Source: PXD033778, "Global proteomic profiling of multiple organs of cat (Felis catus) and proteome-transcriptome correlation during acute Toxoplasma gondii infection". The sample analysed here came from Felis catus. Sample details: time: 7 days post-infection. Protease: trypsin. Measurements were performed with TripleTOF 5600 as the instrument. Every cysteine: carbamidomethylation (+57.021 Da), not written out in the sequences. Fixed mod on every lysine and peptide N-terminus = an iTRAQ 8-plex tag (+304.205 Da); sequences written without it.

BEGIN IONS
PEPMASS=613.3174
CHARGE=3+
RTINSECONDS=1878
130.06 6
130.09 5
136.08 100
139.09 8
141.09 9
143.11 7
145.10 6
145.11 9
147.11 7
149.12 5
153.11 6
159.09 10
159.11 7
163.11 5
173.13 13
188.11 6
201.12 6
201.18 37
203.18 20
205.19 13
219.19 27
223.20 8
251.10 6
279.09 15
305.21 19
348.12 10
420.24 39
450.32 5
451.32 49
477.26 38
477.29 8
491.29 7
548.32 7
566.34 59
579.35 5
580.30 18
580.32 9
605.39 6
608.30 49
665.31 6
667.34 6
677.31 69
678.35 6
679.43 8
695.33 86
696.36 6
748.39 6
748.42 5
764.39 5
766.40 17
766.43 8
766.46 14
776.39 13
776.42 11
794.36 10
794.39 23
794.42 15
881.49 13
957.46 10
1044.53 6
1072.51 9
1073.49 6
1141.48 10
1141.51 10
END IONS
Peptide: DGMSVYDSLDK (very strong)
Elemental formula: C65[13C]14H128N18[15N]2O27S | Mass error: -4.6 ppm | Explained intensity: 65% | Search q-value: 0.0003 | Species: Felis catus | Residues the ladder does not order: none
Fragment assignments: 136.08 imm(Y), 251.10 internal-YD-CO, 279.09 internal-YD, 305.21 tag ion, 420.24 b1, 451.32 y1, 477.26 b2, 548.32 y2-H2O, 566.34 y2, 580.30 a3, 608.30 b3, 667.34 a4, 677.31 b4-H2O, 679.43 y3, 695.33 b4, 766.40 a5, 766.46 y4, 776.39 b5-H2O, 794.39 b5, 881.49 y5, 957.46 b6, 1044.53 y6, 1072.51 b7, 1141.51 b8-H2O